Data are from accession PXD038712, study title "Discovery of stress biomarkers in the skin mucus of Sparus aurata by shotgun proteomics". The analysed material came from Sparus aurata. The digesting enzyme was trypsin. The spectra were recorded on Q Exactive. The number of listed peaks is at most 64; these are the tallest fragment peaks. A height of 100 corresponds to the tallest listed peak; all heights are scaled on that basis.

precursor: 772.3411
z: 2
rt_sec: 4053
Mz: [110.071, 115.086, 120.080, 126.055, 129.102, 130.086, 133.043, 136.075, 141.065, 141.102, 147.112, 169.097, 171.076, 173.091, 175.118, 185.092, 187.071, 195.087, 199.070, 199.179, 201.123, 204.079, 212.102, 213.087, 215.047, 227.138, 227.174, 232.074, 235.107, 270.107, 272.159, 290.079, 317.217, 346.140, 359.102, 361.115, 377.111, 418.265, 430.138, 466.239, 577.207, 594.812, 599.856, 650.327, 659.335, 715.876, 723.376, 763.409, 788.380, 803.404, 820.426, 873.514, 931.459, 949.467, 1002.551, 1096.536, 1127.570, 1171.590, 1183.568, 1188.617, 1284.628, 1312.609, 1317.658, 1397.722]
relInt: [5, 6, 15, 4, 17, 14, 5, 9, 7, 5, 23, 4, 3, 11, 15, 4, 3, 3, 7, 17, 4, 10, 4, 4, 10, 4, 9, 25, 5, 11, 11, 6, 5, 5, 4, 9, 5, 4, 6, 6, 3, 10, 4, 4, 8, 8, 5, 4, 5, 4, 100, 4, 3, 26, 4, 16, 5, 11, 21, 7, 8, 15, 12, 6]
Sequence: AC(cam)ESFEPGSIQYR
Reliability: almost certain
Modified residues: carbamidomethylation on C2; Elemental formula: C66H98N18O23S; Monoisotopic mass: 1542.6773 Da; Mass error: -6.2 ppm; Explained intensity: 51%; Bonds covered: 8 of 12; Measured neutral mass: 1542.668 Da
Fragment matches: 120.080 (imm. F) | 133.043 (imm. C(cam)) | 136.075 (imm. Y) | 175.118 (y1) | 201.123 (internal-SI) | 204.079 (a2) | 232.074 (b2) | 235.107 (internal-SF) | 290.079 (internal-C(cam)E) | 359.102 (internal-C(cam)ES-H2O) | 361.115 (b3) | 377.111 (internal-C(cam)ES) | 430.138 (b4-H2O) | 466.239 (y3) | 577.207 (b5-H2O) | 723.376 (y6) | 803.404 (y7-NH3) | 820.426 (y7) | 931.459 (y8-H2O) | 949.467 (y8) | 1096.536 (y9) | 1183.568 (y10) | 1312.609 (y11)